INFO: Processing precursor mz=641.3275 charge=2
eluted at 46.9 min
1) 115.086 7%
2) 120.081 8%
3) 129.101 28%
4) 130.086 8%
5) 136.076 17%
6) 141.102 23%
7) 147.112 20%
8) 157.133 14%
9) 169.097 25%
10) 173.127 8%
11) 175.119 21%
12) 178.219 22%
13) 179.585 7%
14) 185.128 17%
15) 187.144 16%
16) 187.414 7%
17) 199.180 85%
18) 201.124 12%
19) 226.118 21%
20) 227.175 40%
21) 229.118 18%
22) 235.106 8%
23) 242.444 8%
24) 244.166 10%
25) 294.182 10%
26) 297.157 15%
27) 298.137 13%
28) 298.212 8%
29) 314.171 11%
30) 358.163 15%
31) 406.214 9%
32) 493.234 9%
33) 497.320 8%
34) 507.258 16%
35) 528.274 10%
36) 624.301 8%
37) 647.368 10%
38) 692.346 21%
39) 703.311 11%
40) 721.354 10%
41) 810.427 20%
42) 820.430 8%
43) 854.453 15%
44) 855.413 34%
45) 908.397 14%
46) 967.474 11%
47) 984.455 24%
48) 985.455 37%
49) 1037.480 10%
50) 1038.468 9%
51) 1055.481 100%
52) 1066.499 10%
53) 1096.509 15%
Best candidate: LLAEYNATQMK
Est. probability: 99%
Could also be: none
Modifications: none
Chemical formula: C56H92N14O18S
Calculated monoisotopic mass: 1280.6435 Da
Precursor error: -2.4 ppm
Explained intensity: 46%
Backbone bonds with an ion: 6 of 10
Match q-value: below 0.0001
Observed mass: 1280.640 Da
Residues the ladder does not order: E4-Y5, N6-A7, Q9-M10
What each peak is: {"147.112": "y1", "406.214": "y3", "507.258": "y4", "692.346": "y6", "984.455": "y8", "1055.481": "y9", "227.175": "b2", "298.212": "b3", "129.101": "y1-H2O", "130.086": "y1-NH3", "1037.480": "y9-H2O", "199.180": "a2", "157.133": "int LA-CO", "185.128": "int LA", "314.171": "int LAE", "136.076": "imm Y"}

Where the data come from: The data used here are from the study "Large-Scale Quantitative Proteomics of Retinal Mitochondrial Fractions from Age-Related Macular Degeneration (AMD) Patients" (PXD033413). Sample organism: Homo sapiens. The protease here was trypsin. MS/MS acquired on Orbitrap Fusion Lumos.